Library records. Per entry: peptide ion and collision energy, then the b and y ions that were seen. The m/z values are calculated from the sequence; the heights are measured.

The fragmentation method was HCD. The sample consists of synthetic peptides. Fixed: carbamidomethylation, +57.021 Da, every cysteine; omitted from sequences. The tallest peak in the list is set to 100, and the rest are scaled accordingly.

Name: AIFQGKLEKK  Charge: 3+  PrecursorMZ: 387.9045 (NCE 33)
147.113   46.4 <y1>
185.128   27.3 <b2>
275.208   46.1 <y2>
323.218   1.2 <y5++>
351.729   6.2 <y6++>
404.250   18.1 <y3>
415.758   15.2 <y7++>
489.293   60.4 <y8++>
517.334   29.1 <y4>
545.835   4.6 <y9++>
645.429   8.3 <y5>
702.451   100.0 <y6>
830.509   13.4 <y7>
977.578   4.5 <y8>

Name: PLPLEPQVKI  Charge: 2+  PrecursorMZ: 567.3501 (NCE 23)
132.102   0.4 <y1>
211.144   37.2 <b2>
260.197   2.3 <y2>
308.197   0.8 <b3>
359.265   0.4 <y3>
421.281   1.0 <b4>
462.282   100.0 <y8++>
501.803   0.5 <b9++>
518.824   4.7 <y9++>
550.324   3.7 <b5>
584.377   6.0 <y5>
713.419   2.8 <y6>
775.435   0.8 <b7>
826.503   1.9 <y7>
874.503   3.2 <b8>
923.556   65.1 <y8>
1002.598   0.3 <b9>
1036.640   0.8 <y9>

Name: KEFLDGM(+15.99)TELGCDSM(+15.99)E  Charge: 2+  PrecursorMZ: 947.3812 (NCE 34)
148.060   7.3 <y1>
258.145   18.5 <b2>
295.096   100.0 <y2>
382.128   44.6 <y3>
405.213   17.2 <b3>
469.718   2.3 <b8++>
497.155   9.7 <y4>
518.297   23.8 <b4>
534.239   5.0 <b9++>
633.324   40.6 <b5>
657.185   8.9 <y5>
690.346   6.9 <b6>
714.207   19.7 <y6>
827.291   15.8 <y7>
837.381   12.1 <b7>
938.429   13.1 <b8>
1067.471   24.7 <b9>
1180.555   21.9 <b10>
1237.577   7.4 <b11>

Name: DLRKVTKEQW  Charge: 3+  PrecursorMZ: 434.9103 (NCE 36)
193.113   1.6 <b3++>
205.097   99.5 <y1>
229.118   14.0 <b2>
257.161   5.5 <b4++>
306.695   34.2 <b5++>
333.156   8.1 <y2>
357.219   13.9 <b6++>
385.219   56.6 <b3>
421.266   29.6 <b7++>
485.788   29.2 <b8++>
513.314   100.0 <b4>
537.806   2.5 <y8++>
549.817   13.9 <b9++>
590.293   9.7 <y4>
612.383   21.2 <b5>
691.341   13.1 <y5>
713.430   21.7 <b6>
841.525   16.7 <b7>
970.568   4.2 <b8>

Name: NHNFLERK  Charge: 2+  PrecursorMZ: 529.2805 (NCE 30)
147.113   31.4 <y1>
252.109   81.6 <b2>
303.214   11.2 <y2>
366.152   12.7 <b3>
432.257   13.5 <y3>
456.228   10.7 <b7++>
472.259   60.3 <y7++>
545.341   13.7 <y4>
692.409   36.6 <y5>
806.452   100.0 <y6>

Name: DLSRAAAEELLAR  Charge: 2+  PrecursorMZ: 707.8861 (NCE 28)
175.119   12.0 <y1>
229.118   3.3 <b2>
246.156   2.9 <y2>
359.240   1.1 <y3>
472.251   6.0 <b4>
472.324   11.7 <y4>
528.770   4.3 <b10++>
550.315   0.9 <y10++>
585.312   3.0 <b11++>
593.831   4.6 <y11++>
601.367   9.6 <y5>
614.326   1.0 <b6>
650.373   100.0 <y12++>
685.363   3.3 <b7>
730.409   4.1 <y6>
801.446   7.2 <y7>
814.405   8.1 <b8>
872.484   7.3 <y8>
1056.532   7.9 <b10>
1169.616   10.3 <b11>
1240.653   9.7 <b12>

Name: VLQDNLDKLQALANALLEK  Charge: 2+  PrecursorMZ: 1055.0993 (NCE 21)
147.113   13.3 <y1>
276.155   35.6 <y2>
389.239   58.8 <y3>
456.245   21.3 <b4>
502.324   22.1 <y4>
573.361   27.4 <y5>
683.372   22.3 <b6>
687.404   51.1 <y6>
758.441   65.8 <y7>
798.399   73.5 <b7>
804.441   65.5 <b15++>
827.480   100.0 <y15++>
860.983   43.5 <b16++>
871.525   25.9 <y8>
884.994   19.8 <y16++>
917.525   36.1 <b17++>
926.494   46.1 <b8>
942.562   50.9 <y9>
949.023   77.1 <y17++>
982.047   73.3 <b18++>
1005.565   16.2 <y18++>
1039.578   69.3 <b9>
1070.620   70.9 <y10>
1167.637   44.2 <b10>
1183.704   52.8 <y11>
1238.674   27.9 <b11>
1311.799   62.2 <y12>
1351.758   45.0 <b12>
1422.795   42.4 <b13>
1426.826   26.2 <y13>
1607.875   14.4 <b15>
1720.959   27.9 <b16>

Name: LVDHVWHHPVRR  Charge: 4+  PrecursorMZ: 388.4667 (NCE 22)
175.119   2.7 <y1>
213.160   5.1 <b2>
222.138   0.4 <y5+++>
233.126   0.6 <b4++>
264.174   7.0 <y4++>
267.825   0.7 <y6+++>
282.661   0.2 <b5++>
328.187   0.6 <b3>
329.851   0.6 <y7+++>
331.220   0.2 <y2>
332.704   6.1 <y5++>
362.874   3.2 <y8+++>
375.700   0.7 <b6++>
401.233   6.9 <y6++>
408.560   19.3 <y9+++>
430.288   0.2 <y3>
444.230   0.9 <b7++>
446.902   94.1 <y10+++>
459.583   0.9 <b11+++>
465.246   2.4 <b4>
479.925   100.0 <y11+++>
494.273   17.1 <y7++>
512.759   0.5 <b8++>
527.341   4.8 <y4>
543.807   13.8 <y8++>
564.314   0.7 <b5>
612.336   3.1 <y9++>
664.400   0.2 <y5>
669.850   1.7 <y10++>
750.393   0.2 <b6>
887.452   0.4 <b7>

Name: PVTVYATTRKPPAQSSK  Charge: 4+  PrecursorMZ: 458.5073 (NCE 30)
147.113   4.3 <y1>
197.128   22.2 <b2>
234.145   0.9 <y2>
298.176   4.8 <b3>
309.166   0.8 <y6++>
321.177   3.4 <y3>
357.693   7.3 <y7++>
367.212   0.7 <y10+++>
397.245   3.0 <b4>
400.895   1.0 <y11+++>
424.574   1.6 <y12+++>
449.235   2.4 <y4>
461.598   1.2 <b13+++>
478.928   17.1 <y13+++>
511.951   14.2 <y14+++>
520.273   2.3 <y5>
533.295   1.0 <b15+++>
545.634   57.5 <y15+++>
550.315   4.5 <y10++>
559.322   2.0 <b10++>
560.308   1.6 <b5>
562.305   3.6 <b16+++>
578.656   12.2 <y16+++>
600.838   12.2 <y11++>
617.325   5.3 <y6>
636.357   23.5 <y12++>
714.378   5.3 <y7>
717.889   100.0 <y13++>
767.423   16.2 <y14++>
817.947   9.1 <y15++>

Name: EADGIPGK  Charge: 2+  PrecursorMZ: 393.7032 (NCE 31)
147.113   11.5 <y1>
201.087   0.8 <b2>
204.134   18.0 <y2>
301.187   100.0 <y3>
329.182   0.6 <y7++>
414.271   2.5 <y4>
471.293   6.8 <y5>
586.320   9.7 <y6>
657.357   1.7 <y7>

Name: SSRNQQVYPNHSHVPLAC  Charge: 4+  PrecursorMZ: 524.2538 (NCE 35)
179.048   100.0 <y1>
250.086   32.8 <y2>
287.141   11.6 <b5++>
331.172   4.3 <b3>
351.170   19.5 <b6++>
392.195   4.8 <y7++>
400.704   4.2 <b7++>
445.215   6.0 <b4>
460.222   19.5 <y4>
512.575   6.6 <b13+++>
559.291   7.6 <y5>
566.272   5.2 <y10++>
647.803   5.1 <y11++>
656.313   6.9 <b11++>
699.829   12.1 <b12++>
701.333   33.6 <b6>
768.359   32.3 <b13++>
783.382   4.6 <y7>
800.401   24.5 <b7>
817.893   24.7 <b14++>
963.464   14.7 <b8>
1131.536   4.2 <y10>

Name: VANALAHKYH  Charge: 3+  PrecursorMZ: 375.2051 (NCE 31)
156.077   100.0 <y1>
171.113   24.7 <b2>
285.156   2.2 <b3>
292.651   15.0 <y4++>
319.140   27.1 <y2>
328.169   15.7 <y5++>
384.711   16.1 <y6++>
420.230   25.1 <y7++>
447.235   25.0 <y3>
477.251   25.6 <y8++>
512.770   31.2 <y9++>
584.294   29.8 <y4>
655.331   52.3 <y5>
768.415   17.9 <y6>
839.452   10.9 <y7>

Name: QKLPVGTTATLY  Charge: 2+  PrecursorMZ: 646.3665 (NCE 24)
182.081   73.4 <y1>
257.161   17.3 <b2>
295.165   92.6 <y2>
370.245   58.8 <b3>
396.213   19.7 <y3>
413.245   5.2 <b8++>
448.764   17.9 <b9++>
467.250   5.2 <y4>
499.287   98.9 <b10++>
555.830   100.0 <b11++>
566.366   22.4 <b5>
568.298   16.3 <y5>
669.345   4.8 <y6>
724.435   16.8 <b7>
726.367   19.3 <y7>
825.483   12.9 <b8>
896.520   35.8 <b9>
922.488   73.8 <y9>
997.568   83.8 <b10>
1035.572   44.1 <y10>
1110.652   27.3 <b11>

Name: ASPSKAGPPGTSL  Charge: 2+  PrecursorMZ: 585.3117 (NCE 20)
132.102   0.2 <y1>
159.076   3.4 <b2>
219.134   2.5 <y2>
256.129   0.1 <b3>
320.182   0.3 <y3>
343.161   0.7 <b4>
377.203   0.1 <y4>
397.214   0.7 <b9++>
471.256   0.9 <b5>
474.256   0.7 <y5>
476.248   0.9 <b11++>
506.277   100.0 <y11++>
519.764   1.6 <b12++>
542.293   1.1 <b6>
549.793   3.1 <y12++>
571.309   4.3 <y6>
599.315   3.4 <b7>
628.330   1.5 <y7>
696.367   0.4 <b8>
699.367   2.0 <y8>
793.420   0.6 <b9>
827.462   0.9 <y9>
850.442   0.5 <b10>
914.494   1.2 <y10>
951.489   1.9 <b11>
1011.547   5.4 <y11>
1038.521   0.2 <b12>